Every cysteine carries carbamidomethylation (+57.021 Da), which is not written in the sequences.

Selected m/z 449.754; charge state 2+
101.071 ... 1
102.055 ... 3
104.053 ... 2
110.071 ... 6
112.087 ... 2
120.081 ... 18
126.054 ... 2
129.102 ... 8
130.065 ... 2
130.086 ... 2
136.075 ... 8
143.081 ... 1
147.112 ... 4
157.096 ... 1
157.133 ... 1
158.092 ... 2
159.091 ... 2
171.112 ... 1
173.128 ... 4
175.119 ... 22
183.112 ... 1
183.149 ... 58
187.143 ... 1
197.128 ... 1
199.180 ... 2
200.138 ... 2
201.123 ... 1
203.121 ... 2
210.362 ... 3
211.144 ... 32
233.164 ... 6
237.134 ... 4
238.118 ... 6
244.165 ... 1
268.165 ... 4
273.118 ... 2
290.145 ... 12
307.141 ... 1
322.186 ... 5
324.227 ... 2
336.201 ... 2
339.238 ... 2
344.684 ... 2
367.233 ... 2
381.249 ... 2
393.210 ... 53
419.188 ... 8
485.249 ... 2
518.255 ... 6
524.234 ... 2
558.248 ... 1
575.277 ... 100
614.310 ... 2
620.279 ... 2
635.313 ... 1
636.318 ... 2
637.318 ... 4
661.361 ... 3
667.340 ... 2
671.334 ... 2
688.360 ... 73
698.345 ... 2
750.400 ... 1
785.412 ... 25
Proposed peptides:
1. LPLGVEDR [99%]
Molecular formula: C39H67N11O13
Calculated monoisotopic mass: 897.4920 Da
Matched intensity: 78%
Bond coverage: 7 of 7
Precursor neutral mass: 897.493 Da
Residues whose order the peaks leave open: none
Marked peaks:
  575.277 y(5)
  688.360 y(6)
  183.149 a(2)
  393.210 y(7)^2+
  211.144 b(2)
  785.412 y(7)
  175.119 y(1)
  290.145 y(2)
  419.188 y(3)
  129.102 int. GV-CO
  518.255 y(4)
  268.165 int. PLG
  102.055 immonium E
  367.233 int. PLGV
  158.092 y(1)-NH3
  344.684 y(6)^2+
  381.249 b(4)
  671.334 y(6)-NH3
  273.118 y(2)-NH3
  112.087 immonium R-NH3
  324.227 b(3)
  157.096 int. GV
  558.248 y(5)-NH3
  171.112 int. LG

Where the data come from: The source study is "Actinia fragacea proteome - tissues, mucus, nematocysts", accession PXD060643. The biological material was derived from Actinia fragacea. Sample conditions: material: nematocysts; extract: SDT buffer protein extract, trypsin digest. Digestion: trypsin. Measured on Q Exactive HF.